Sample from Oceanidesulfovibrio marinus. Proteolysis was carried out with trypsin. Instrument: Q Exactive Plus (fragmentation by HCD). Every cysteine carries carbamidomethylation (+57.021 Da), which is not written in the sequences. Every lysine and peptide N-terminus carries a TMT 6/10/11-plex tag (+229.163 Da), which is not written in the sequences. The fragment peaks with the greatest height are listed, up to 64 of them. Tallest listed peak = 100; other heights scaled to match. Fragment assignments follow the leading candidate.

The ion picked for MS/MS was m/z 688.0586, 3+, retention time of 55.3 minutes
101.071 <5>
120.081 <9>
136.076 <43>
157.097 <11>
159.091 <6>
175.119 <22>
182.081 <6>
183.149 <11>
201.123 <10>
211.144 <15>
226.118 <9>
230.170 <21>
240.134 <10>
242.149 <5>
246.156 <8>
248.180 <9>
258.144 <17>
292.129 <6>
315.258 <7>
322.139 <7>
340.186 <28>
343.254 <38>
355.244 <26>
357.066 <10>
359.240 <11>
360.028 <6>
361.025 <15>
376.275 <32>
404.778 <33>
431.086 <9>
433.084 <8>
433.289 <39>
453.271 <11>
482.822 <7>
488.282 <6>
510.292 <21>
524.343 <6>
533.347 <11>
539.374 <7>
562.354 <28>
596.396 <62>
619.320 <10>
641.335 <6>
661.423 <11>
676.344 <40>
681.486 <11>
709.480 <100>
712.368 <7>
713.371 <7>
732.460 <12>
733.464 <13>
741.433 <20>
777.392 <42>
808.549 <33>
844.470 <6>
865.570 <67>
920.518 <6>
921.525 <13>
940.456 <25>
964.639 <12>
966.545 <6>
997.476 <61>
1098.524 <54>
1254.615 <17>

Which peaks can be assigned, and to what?
175.12 = y1 +R, 246.16 = y2 +A, 359.24 = y3 +L, 488.28 = y4 +E, 619.32 = y5 +M, 676.34 = y6 +G, 777.39 = y7 +T, 940.46 = y8 +Y, 997.48 = y9 +G, 1098.52 = y10 +T, 1254.62 = y12 +GV, 343.25 = b1 +I, 539.37 = b3 +PV, 596.40 = b4 +G, 709.48 = b5 +L, 808.55 = b6 +V, 865.57 = b7 +G, 964.64 = b8 +V, 315.26 = a1, 681.49 = a5, 157.10 = internal-VG, 201.12 = internal-VT, 240.13 = internal-GVT-H2O, 258.14 = internal-GVT, 322.14 = internal-TGY, 136.08 = imm Y, 230.17 = tag ion

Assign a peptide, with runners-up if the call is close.
IPVGLVGVTGYTGMELAR
ID confidence: almost certain

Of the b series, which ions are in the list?
b1, b3, b4, b5, b6, b7 and b8.

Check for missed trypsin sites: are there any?
No site was missed.

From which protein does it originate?
N-acetyl-gamma-glutamyl-phosphate reductase (argC, A0A6P1ZKI7), residues 4 to 21.

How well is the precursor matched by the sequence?
Using the theoretical m/z of 688.0571, one obtains an error of +2.1 ppm.